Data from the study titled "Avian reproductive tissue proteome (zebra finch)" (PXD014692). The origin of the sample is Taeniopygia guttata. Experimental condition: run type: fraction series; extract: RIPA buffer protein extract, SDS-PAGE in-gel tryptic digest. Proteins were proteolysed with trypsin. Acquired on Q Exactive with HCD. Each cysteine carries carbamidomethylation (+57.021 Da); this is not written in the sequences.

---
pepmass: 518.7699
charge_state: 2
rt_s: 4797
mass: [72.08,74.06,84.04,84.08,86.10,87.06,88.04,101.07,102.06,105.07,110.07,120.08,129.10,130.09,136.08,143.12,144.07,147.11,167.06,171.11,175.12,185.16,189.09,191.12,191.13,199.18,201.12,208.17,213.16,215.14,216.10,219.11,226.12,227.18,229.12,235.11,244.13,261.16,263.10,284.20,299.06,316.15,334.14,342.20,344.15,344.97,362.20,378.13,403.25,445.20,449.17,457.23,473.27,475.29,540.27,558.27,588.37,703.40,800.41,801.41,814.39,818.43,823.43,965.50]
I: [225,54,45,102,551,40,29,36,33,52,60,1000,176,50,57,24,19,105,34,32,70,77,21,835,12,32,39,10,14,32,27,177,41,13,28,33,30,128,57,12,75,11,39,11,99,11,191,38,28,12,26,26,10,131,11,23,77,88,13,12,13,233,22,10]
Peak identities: 74.06 -> imm T; 84.08 -> imm K-NH3; 86.10 -> imm L/I; 87.06 -> imm N; 88.04 -> imm D; 120.08 -> imm F; 129.10 -> y1-H2O; 130.09 -> y1-NH3; 147.11 -> y1; 191.12 -> a2; 199.18 -> internal IL-CO; 201.12 -> internal DI-CO; 215.14 -> internal LT; 216.10 -> internal TN; 219.11 -> b2; 227.18 -> internal IL; 229.12 -> internal DI; 235.11 -> internal FD-CO; 244.13 -> y2-NH3; 261.16 -> y2; 263.10 -> internal FD; 334.14 -> b3; 342.20 -> internal DIL; 344.15 -> internal DDI; 362.20 -> y3; 378.13 -> internal FDD; 449.17 -> b4; 457.23 -> internal DDIL; 475.29 -> y4; 588.37 -> y5; 703.40 -> y6; 800.41 -> y7-H2O; 801.41 -> y7-NH3; 818.43 -> y7; 965.50 -> y8
First choice: AFDDILTNK
Reliability: 99%
Mods: none; Elemental formula: C46H73N11O16; Precursor mass error: +1.5 ppm; Backbone bonds with an ion: 8 of 8; Protein's organism: Taeniopygia guttata; Neutral mass: 1035.525 Da